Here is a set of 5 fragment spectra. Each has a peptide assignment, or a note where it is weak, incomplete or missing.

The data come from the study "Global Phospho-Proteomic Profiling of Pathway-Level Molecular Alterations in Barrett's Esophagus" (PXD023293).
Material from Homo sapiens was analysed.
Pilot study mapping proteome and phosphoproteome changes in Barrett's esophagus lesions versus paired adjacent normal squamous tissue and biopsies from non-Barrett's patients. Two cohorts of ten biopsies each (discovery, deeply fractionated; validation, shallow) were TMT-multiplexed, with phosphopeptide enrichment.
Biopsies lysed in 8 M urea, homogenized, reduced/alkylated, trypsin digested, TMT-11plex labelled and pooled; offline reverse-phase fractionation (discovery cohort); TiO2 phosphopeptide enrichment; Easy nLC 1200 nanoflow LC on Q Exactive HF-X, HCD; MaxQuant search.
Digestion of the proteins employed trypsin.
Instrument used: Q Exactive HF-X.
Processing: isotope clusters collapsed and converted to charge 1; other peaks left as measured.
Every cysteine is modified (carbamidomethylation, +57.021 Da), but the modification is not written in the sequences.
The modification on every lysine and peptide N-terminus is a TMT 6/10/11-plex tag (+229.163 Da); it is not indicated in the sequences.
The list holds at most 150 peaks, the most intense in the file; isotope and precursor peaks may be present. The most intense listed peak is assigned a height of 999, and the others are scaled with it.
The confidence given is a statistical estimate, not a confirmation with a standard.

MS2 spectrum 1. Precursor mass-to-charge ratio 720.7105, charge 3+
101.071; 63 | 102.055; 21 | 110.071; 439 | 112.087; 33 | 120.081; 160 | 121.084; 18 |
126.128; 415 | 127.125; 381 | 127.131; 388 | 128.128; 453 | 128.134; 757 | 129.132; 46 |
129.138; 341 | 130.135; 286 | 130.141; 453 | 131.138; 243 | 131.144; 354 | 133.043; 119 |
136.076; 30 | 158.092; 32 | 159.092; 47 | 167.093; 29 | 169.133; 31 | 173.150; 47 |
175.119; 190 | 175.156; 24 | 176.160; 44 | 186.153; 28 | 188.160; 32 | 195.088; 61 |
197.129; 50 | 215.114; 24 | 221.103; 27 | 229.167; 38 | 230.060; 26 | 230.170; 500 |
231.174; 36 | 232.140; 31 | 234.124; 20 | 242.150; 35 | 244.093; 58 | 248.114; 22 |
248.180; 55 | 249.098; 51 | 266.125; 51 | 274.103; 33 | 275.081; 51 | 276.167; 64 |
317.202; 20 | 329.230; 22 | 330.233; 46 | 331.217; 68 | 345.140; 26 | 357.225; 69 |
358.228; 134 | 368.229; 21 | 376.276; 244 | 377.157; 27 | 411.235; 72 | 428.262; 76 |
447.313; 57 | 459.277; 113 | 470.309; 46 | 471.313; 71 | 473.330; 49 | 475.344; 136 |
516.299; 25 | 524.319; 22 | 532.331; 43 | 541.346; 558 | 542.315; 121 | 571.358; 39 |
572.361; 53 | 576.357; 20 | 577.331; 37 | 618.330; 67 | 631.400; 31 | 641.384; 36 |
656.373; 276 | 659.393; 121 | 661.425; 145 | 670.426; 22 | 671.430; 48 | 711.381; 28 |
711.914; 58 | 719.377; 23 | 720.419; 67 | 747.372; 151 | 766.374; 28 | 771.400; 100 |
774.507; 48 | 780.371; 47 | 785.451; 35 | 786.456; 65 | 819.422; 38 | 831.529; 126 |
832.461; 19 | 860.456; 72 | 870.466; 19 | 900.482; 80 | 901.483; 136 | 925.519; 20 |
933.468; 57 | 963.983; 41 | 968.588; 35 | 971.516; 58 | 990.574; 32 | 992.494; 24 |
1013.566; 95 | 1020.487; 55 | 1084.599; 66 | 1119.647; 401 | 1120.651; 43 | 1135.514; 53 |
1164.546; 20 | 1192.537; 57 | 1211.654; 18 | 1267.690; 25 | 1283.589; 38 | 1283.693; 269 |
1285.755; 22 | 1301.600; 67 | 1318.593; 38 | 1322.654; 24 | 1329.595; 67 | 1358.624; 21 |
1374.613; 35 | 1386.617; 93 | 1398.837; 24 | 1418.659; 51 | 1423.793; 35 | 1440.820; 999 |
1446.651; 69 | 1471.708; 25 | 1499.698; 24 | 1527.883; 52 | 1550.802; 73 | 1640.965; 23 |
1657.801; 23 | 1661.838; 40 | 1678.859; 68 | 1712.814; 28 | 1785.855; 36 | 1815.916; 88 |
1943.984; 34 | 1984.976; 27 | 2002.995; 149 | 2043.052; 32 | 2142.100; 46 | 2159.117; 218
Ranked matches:
#1 TTGEELCN[Deamidated]GHGLWVK (99%)
Modified residues: deamidation on N8; Calculated mass: 2159.1087 Da; Error: +0.5 ppm; Bonds covered: 12 of 14; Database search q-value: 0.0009; Taxon: Homo sapiens
Fragment assignments: 102.06 is immonium E, 110.07 is immonium H, 126.13 is reporter, 127.13 is reporter, 127.13 is reporter, 128.13 is reporter, 128.13 is reporter, 129.13 is reporter, 129.14 is reporter, 130.14 is reporter, 130.14 is reporter, 131.14 is reporter, 131.14 is reporter, 133.04 is immonium C(cam), 159.09 is immonium W, 230.17 is whole tag, 231.17 is whole tag 13C, 331.22 is b1, 376.28 is y1, 475.34 is y2, 618.33 is b4, 661.43 is y3, 719.38 is a5, 747.37 is b5, 774.51 is y4, 831.53 is y5, 832.46 is a6, 860.46 is b6, 968.59 is y6, 992.49 is a7, 1020.49 is b7, 1135.51 is b8, 1164.55 is a9, 1192.54 is b9, 1301.60 is a10, 1329.60 is b10, 1358.62 is a11, 1386.62 is b11, 1471.71 is a12, 1499.70 is b12

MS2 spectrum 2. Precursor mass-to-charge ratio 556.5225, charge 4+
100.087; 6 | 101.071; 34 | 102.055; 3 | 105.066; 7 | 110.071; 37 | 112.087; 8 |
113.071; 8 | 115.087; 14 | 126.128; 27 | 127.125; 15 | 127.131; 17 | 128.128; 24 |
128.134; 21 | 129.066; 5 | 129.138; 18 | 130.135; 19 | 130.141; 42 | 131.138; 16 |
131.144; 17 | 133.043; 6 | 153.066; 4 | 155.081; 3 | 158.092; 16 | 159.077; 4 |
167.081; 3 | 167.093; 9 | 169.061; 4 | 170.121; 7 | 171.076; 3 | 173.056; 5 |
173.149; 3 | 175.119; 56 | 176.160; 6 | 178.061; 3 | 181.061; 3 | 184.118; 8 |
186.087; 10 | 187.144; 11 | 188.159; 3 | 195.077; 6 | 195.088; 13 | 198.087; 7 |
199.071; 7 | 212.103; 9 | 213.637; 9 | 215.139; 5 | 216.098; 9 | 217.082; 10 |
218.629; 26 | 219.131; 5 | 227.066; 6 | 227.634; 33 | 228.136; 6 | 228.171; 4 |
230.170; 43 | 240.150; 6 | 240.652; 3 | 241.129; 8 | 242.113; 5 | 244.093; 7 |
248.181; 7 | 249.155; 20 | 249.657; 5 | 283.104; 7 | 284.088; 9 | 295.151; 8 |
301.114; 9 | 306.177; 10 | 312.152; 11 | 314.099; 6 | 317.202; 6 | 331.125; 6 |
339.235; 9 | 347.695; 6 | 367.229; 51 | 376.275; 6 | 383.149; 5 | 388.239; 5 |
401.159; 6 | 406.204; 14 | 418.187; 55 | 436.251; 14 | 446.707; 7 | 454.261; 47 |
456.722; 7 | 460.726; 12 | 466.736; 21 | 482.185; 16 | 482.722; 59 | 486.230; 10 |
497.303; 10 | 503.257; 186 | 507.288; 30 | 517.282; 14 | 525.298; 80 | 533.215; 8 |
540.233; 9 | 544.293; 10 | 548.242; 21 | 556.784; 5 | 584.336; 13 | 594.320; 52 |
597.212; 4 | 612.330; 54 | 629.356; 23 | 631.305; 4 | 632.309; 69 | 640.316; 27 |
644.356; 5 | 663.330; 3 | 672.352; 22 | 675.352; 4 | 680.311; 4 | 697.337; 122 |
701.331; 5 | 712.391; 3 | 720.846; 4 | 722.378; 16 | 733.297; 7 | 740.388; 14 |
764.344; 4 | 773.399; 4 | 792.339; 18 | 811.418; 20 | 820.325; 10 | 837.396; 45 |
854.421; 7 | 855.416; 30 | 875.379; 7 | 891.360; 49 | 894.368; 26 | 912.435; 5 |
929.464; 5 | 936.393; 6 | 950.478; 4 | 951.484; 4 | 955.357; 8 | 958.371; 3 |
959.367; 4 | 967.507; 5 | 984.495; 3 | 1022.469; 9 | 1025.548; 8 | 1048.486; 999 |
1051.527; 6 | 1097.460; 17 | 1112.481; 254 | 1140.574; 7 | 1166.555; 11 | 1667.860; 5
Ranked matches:
#1 HSASQDGQ[Deamidated]DTIRGHPGSSR (90%)
Modified residues: deamidation on Q8; Calculated mass: 2222.0627 Da; Error: -0.8 ppm; Bonds covered: 12 of 18; Taxon: Homo sapiens
Fragment assignments: 101.07 is immonium Q, 110.07 is immonium H, 112.09 is immonium R-NH3, 126.13 is reporter, 127.13 is reporter, 127.13 is reporter, 128.13 is reporter, 128.13 is reporter, 129.14 is reporter, 130.14 is reporter, 130.14 is reporter, 131.14 is reporter, 131.14 is reporter, 158.09 is y1-NH3, 175.12 is y1, 184.12 is b1++, 218.63 is b2-H2O++, 219.13 is b2-H2O++ 13C, 227.63 is b2++, 228.14 is b2++ 13C, 230.17 is whole tag, 242.11 is PGS internal, 301.11 is QDG internal, 331.13 is SQD internal, 339.24 is a1, 367.23 is b1, 406.20 is y4, 436.25 is b2-H2O, 454.26 is b2, 456.72 is b7++, 486.23 is y5-NH3, 497.30 is a3, 503.26 is y5, 507.29 is b3-H2O, 525.30 is b3, 584.34 is a4, 594.32 is b4-H2O, 612.33 is b4, 640.32 is y6, 680.31 is y7-NH3, 697.34 is y7, 712.39 is a5, 722.38 is b5-H2O, 740.39 is b5, 855.42 is b6, 912.44 is b7

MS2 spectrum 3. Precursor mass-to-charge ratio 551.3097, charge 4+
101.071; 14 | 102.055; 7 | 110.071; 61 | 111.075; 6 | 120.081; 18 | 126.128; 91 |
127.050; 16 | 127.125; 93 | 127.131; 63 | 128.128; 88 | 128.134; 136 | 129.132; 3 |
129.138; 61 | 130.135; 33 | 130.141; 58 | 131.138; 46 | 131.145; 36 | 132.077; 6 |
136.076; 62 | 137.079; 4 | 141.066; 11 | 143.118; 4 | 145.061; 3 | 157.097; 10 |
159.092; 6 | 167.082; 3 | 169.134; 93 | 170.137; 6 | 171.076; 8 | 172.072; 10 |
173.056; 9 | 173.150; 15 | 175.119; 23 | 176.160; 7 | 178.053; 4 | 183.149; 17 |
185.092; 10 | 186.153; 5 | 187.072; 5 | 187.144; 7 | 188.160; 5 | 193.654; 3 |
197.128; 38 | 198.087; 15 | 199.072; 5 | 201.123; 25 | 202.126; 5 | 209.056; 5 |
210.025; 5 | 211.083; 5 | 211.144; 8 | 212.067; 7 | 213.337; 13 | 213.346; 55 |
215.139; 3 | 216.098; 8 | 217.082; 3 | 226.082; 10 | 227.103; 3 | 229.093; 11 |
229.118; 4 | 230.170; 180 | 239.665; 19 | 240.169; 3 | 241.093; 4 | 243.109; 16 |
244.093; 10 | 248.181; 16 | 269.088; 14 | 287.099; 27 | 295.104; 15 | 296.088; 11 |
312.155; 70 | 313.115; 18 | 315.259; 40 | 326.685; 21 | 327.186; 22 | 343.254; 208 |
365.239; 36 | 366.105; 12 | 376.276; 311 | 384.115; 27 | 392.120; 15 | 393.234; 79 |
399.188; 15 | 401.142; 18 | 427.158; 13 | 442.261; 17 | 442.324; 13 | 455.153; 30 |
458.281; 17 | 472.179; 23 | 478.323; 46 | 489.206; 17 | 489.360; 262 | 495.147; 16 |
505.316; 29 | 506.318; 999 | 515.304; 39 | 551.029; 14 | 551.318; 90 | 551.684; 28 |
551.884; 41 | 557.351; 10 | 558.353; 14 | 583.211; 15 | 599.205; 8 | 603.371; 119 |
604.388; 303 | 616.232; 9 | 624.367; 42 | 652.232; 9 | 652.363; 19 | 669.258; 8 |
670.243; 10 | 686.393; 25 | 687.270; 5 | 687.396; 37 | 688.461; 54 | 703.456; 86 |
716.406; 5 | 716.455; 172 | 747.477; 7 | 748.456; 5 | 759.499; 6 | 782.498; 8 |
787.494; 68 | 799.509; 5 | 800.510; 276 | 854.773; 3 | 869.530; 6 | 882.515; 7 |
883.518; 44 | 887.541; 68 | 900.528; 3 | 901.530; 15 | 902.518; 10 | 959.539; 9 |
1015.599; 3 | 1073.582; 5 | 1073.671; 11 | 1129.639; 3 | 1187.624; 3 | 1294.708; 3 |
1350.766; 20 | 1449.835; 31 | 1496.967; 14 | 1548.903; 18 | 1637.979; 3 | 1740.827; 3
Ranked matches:
#1 LYPIAN[Deamidated]GNNQSPVDIK (75%)
#2 LYPIANGN[Deamidated]NQSPVDIK (10%)
#3 LYPIANGNN[Deamidated]QSPVDIK (10%)
Localization is not certain.
Taxon: Homo sapiens
Fragment assignments, taking the likeliest candidate: 101.07 is immonium Q, 126.13 is reporter, 127.13 is reporter, 127.13 is reporter, 128.13 is reporter, 128.13 is reporter, 129.13 is reporter, 129.14 is reporter, 130.14 is reporter, 130.14 is reporter, 131.14 is reporter, 131.15 is reporter, 136.08 is immonium Y, 137.08 is immonium Y 13C, 145.06 is N[Deamidated]G-CO internal, 157.10 is SP-CO internal, 167.08 is SP-H2O internal, 169.13 is PV-CO internal, 170.14 is PV-CO internal 13C, 172.07 is GN internal, 173.06 is N[Deamidated]G internal, 183.15 is PI-CO internal, 185.09 is SP internal, 187.07 is AN[Deamidated] internal, 197.13 is PV internal, 198.09 is QS-H2O internal, 201.12 is DI-CO internal, 202.13 is DI-CO internal 13C, 211.14 is PI internal, 216.10 is QS internal, 229.09 is NN internal, 229.12 is DI internal, 230.17 is whole tag, 243.11 is NQ internal, 244.09 is AN[Deamidated]G internal, 287.10 is N[Deamidated]GN internal, 312.16 is PVD internal, 315.26 is a1, 343.25 is b1, 376.28 is y1, 399.19 is SPVD internal, 401.14 is N[Deamidated]GNN internal, 478.32 is a2, 489.36 is y2, 506.32 is b2, 603.37 is b3, 604.39 is y3, 688.46 is a4, 703.46 is y4, 716.46 is b4, 759.50 is a5, 782.50 is y5-H2O, 787.49 is b5, 800.51 is y5, 869.53 is y6-H2O, 887.54 is y6, 902.52 is b6, 959.54 is b7, 1015.60 is y7, 1073.58 is b8, 1129.64 is y8, 1187.62 is b9

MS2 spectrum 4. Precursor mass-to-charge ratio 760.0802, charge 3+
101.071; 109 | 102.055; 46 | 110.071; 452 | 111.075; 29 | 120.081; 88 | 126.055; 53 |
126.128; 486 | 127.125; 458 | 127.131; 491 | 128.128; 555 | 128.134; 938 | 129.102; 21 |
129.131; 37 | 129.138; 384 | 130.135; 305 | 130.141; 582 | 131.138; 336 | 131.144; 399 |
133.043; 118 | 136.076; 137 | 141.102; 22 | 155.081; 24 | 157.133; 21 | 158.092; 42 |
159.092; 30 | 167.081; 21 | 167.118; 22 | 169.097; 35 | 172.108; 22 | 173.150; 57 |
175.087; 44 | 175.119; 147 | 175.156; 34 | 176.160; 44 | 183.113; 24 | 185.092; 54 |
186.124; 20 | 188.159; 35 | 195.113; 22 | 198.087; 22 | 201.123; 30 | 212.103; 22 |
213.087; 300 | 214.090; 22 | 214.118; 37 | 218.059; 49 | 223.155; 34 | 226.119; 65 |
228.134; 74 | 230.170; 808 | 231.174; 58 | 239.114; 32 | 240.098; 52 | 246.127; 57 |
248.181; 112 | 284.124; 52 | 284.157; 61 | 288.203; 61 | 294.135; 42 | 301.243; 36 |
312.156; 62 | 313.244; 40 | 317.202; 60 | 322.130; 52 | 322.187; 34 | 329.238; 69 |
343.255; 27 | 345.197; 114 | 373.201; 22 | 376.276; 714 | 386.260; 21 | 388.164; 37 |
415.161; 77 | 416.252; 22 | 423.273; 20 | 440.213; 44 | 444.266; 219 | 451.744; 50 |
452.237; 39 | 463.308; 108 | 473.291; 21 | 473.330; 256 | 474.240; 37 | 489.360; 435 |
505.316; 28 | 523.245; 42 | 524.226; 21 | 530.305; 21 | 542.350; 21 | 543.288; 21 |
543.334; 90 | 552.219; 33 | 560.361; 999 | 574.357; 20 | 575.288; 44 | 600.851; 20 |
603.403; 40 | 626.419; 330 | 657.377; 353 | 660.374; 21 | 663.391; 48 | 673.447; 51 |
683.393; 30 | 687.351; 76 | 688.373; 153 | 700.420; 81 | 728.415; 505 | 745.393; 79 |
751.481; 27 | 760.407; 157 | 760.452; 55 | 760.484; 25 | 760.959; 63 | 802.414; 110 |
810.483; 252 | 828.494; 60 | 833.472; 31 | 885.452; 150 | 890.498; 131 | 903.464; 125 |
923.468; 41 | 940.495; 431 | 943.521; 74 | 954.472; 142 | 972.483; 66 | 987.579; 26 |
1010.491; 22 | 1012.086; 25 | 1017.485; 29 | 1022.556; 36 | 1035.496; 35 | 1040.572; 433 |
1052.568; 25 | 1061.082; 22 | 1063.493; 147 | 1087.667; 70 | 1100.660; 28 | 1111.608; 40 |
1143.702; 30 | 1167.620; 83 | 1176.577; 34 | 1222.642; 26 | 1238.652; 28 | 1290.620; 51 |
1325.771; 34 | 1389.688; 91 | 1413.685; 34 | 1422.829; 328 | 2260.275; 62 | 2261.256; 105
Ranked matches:
#1 VDVNAPDVQAPDW[Oxidation]HLK (75%)
#2 another sequence or form (25%)
Fragment assignments: 101.07 is immonium Q, 110.07 is immonium H, 111.08 is immonium H 13C, 126.13 is reporter, 127.13 is reporter, 127.13 is reporter, 128.13 is reporter, 128.13 is reporter, 129.13 is reporter, 129.14 is reporter, 130.14 is reporter, 130.14 is reporter, 131.14 is reporter, 131.14 is reporter, 159.09 is immonium W, 230.17 is whole tag, 231.17 is whole tag 13C, 284.12 is APD internal, 301.24 is a1, 312.16 is PDV internal, 329.24 is b1, 376.28 is y1, 415.16 is PDW[Oxidation] internal, 440.21 is PDVQ internal, 444.27 is b2, 489.36 is y2, 543.33 is b3, 552.22 is PDW[Oxidation]H internal, 626.42 is y3, 657.38 is b4, 700.42 is a5, 728.42 is b5, 810.48 is y4-H2O, 828.49 is y4, 923.47 is b7-NH3, 940.50 is b7, 943.52 is y5, 1022.56 is y6-H2O, 1040.57 is y6, 1111.61 is y7, 1167.62 is b9, 1222.64 is y8-NH3, 1238.65 is b10

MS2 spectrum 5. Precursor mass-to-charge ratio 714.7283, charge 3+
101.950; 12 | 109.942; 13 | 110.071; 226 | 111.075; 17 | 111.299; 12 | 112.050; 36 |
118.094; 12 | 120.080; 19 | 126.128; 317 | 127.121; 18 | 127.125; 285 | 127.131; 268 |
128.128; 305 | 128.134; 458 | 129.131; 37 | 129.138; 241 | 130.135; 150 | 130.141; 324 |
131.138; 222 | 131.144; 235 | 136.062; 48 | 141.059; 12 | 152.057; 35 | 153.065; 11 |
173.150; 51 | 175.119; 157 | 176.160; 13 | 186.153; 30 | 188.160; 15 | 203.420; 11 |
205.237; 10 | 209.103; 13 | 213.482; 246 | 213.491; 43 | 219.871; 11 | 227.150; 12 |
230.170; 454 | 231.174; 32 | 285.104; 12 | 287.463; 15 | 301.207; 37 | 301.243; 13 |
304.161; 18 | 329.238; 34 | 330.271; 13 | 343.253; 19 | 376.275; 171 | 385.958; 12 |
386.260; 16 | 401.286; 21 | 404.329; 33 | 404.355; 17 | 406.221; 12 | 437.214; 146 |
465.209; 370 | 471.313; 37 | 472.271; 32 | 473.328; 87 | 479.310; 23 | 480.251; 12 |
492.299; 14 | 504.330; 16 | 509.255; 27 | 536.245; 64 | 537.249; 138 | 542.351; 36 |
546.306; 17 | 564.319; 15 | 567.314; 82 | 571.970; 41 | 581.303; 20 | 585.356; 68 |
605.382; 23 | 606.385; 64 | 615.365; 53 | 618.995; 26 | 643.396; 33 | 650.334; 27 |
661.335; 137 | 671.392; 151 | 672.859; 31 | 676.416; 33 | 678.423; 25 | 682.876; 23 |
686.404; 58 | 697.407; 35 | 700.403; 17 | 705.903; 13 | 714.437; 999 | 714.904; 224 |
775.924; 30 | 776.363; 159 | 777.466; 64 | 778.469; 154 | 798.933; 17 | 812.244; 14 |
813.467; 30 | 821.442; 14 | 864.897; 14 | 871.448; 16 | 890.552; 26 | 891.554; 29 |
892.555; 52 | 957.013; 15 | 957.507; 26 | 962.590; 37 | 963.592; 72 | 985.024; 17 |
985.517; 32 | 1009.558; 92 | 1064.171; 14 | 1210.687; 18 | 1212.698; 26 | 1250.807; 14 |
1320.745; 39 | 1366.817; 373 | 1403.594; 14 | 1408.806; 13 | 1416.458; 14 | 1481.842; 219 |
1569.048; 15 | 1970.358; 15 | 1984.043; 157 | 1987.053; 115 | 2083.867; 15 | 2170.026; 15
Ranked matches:
#1 ASGTN[Deamidated]DKPGGPHYILR (99%)
Modified residues: deamidation on N5; Calculated mass: 2141.1635 Da; Error: -0.2 ppm; Bonds covered: 8 of 15; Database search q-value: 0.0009; Taxon: Homo sapiens
Fragment assignments: 110.07 is immonium H, 111.08 is immonium H 13C, 126.13 is reporter, 127.12 is reporter, 127.13 is reporter, 127.13 is reporter, 128.13 is reporter, 128.13 is reporter, 129.13 is reporter, 129.14 is reporter, 130.14 is reporter, 130.14 is reporter, 131.14 is reporter, 131.14 is reporter, 175.12 is y1, 230.17 is whole tag, 231.17 is whole tag 13C, 301.21 is b1, 401.29 is y3, 546.31 is b4, 567.31 is b7++, 661.34 is b5, 672.86 is b10++, 776.36 is b6, 798.93 is y12++, 871.45 is b13++, 1009.56 is y9, 1366.82 is y10, 1481.84 is y11